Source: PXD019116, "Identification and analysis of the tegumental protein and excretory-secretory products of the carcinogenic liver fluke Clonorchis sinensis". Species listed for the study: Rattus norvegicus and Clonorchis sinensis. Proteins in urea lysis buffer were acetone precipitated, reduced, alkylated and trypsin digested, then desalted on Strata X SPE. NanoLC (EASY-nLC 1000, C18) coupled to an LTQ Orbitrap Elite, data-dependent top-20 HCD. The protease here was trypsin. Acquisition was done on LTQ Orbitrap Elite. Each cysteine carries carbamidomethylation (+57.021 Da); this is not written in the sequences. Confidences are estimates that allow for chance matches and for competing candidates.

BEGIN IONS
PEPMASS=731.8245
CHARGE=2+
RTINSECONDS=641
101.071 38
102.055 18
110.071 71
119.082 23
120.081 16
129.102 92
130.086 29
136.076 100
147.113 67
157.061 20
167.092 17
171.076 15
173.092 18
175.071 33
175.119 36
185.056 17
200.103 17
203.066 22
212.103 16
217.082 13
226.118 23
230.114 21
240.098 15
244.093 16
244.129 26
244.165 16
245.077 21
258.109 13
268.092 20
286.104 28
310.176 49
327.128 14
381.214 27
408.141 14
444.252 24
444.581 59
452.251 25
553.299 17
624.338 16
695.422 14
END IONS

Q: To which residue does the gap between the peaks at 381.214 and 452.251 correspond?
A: Gap 71.037: alanine (A), residue mass 71.037.

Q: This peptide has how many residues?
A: Length: 13 residues.

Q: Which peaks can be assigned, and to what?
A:
ion	m/z
immonium Y	136.076
y1-H2O+	129.102
y1+	147.113
y2+	310.176
immonium Q	101.071
a2+	175.071
y1-NH3+	130.086
b3-H2O+	286.104
y3+	381.214
ATA internal	244.129
y4+	452.251
ATA-H2O internal	226.118
b2+	203.066
immonium E	102.055
y5+	553.299
b2-H2O+	185.056
y6+	624.338
DEY internal	408.141

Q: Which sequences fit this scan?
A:
1) DSTQDEYATAAYK | 99%

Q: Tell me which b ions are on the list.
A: b2.